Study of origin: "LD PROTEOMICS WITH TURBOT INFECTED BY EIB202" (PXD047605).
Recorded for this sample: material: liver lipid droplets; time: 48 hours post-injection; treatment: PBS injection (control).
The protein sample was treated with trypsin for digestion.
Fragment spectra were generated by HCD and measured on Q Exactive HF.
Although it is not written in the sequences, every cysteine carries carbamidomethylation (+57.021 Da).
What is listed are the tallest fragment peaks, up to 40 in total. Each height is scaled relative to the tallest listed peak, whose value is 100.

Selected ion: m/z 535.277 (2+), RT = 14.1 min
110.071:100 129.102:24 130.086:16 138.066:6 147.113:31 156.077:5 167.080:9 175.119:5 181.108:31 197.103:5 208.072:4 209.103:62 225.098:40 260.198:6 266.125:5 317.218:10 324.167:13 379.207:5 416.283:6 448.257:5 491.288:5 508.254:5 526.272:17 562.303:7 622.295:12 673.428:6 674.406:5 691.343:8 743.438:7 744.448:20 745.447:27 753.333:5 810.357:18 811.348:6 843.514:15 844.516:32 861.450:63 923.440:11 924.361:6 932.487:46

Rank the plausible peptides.
HAGLENMGLK, secure, 99%

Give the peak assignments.
110.071: imm H
129.102: y1-H2O
130.086: y1-NH3
147.113: y1
181.108: a2
209.103: b2
260.198: y2
266.125: b3
317.218: y3
379.207: b4
448.257: y4
508.254: b5
526.272: prec-H2O²⁺
562.303: y5
622.295: b6
691.343: y6
753.333: b7
810.357: b8
861.450: y8
923.440: b9
932.487: y9

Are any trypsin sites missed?
No missed cleavages.